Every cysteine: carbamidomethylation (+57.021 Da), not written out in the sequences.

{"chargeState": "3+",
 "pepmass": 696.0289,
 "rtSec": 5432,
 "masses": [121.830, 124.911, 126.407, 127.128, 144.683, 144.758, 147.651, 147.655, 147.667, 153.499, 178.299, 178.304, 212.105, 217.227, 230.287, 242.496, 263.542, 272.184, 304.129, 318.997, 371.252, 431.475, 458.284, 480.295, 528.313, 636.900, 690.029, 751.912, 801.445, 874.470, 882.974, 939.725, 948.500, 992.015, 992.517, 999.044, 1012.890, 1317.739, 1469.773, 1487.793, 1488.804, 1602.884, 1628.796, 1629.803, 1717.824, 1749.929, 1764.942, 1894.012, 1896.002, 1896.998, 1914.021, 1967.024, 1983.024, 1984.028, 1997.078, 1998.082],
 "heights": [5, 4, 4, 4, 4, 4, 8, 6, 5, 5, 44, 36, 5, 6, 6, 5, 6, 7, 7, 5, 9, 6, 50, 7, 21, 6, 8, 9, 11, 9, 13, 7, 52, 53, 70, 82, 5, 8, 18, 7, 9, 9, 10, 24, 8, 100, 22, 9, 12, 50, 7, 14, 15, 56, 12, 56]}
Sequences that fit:
  SSFYVNGLTLGGQKCSVIR (90%)
Theoretical neutral mass: 2085.0677 Da; Error: -1.4 ppm; Matched intensity: 55%; Bond coverage: 7 of 18; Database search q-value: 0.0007
Fragment annotation: 1764.942 (y16); 272.184 (z2); 371.252 (z3); 458.284 (z4); 874.470 (z7); 1896.002 (z17); 948.500 (z17++); 1983.024 (z18); 992.015 (z18++); 1469.773 (c14); 1629.803 (c15); 1487.793 (z14+H); 1749.929 (z16+H); 1896.998 (z17+H); 1984.028 (z18+H); 1628.796 (c15-H); 992.517 (z18++ 13C); 1488.804 (z14+H 13C)

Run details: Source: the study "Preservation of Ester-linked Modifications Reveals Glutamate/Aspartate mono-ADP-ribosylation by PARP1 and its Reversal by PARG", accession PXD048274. Organism(s): Homo sapiens. HPF1KO U2OS cells, 2 mM H2O2 10 min; whole cell or nuclear soluble lysate; acidic Arg-C Ultra digestion (pH 5, 3 h); anti-mono-ADPr peptide IP; Orbitrap Fusion Lumos with FAIMS, adenine-ion-triggered HCD or ETD fragmentation. Conditions of this sample: strain: U2OS; material: cells; genotype: HPF1 knockout; treatment: hydrogen peroxide; dose: 2 mM; time: 10 min; extract: whole cell lysate, mono-ADP-ribose peptide enrichment. Digestion: trypsin. Data were collected with ETD fragmentation on Orbitrap Fusion Lumos.